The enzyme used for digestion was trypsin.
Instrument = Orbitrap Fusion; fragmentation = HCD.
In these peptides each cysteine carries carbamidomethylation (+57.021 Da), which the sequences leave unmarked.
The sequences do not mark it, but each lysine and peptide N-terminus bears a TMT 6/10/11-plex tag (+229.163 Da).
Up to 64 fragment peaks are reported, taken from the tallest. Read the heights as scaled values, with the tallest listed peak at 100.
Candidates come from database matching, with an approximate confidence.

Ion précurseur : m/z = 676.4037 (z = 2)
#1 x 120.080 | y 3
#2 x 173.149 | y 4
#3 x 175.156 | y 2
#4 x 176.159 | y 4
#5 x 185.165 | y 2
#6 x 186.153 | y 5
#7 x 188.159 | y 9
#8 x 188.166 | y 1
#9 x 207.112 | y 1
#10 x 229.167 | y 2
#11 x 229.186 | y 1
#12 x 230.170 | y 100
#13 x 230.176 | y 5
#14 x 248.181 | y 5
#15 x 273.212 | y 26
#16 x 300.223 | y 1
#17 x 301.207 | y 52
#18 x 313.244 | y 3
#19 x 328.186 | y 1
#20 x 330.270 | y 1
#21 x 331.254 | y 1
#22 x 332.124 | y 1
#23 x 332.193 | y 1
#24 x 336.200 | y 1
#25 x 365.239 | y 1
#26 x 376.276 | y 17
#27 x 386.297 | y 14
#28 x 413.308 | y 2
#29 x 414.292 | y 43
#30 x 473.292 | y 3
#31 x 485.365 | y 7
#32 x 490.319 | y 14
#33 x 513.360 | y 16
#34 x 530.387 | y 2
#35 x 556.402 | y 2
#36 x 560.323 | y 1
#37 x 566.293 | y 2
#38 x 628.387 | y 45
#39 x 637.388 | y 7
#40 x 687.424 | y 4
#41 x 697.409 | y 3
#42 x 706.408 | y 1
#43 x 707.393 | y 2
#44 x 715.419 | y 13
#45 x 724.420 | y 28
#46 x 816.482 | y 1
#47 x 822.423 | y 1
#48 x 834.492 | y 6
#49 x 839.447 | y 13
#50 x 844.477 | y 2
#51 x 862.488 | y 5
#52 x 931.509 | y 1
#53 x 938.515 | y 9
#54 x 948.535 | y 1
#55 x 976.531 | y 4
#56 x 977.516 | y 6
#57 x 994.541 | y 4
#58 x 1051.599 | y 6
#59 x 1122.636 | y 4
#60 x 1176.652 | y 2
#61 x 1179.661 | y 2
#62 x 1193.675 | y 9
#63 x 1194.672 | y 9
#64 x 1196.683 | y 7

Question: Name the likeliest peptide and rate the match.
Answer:
- ALVDSFNK (prob. 99%)

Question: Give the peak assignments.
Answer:
Imm-F 120.080
tag ion 230.170
a1 273.212
b1 301.207
internal LVD 328.186
y1 376.276
a2 386.297
b2 414.292
y2-NH3 473.292
a3 485.365
y2 490.319
b3 513.360
b4 628.387
y3 637.388
a5 687.424
b5-H2O 697.409
y4-H2O 706.408
y4-NH3 707.393
b5 715.419
y4 724.420
y5-NH3 822.423
a6 834.492
y5 839.447
b6-H2O 844.477
b6 862.488
y6 938.515
a7 948.535
b7 976.531
y7 1051.599

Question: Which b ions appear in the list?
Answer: b1, b2, b3, b4, b5, b6 and b7.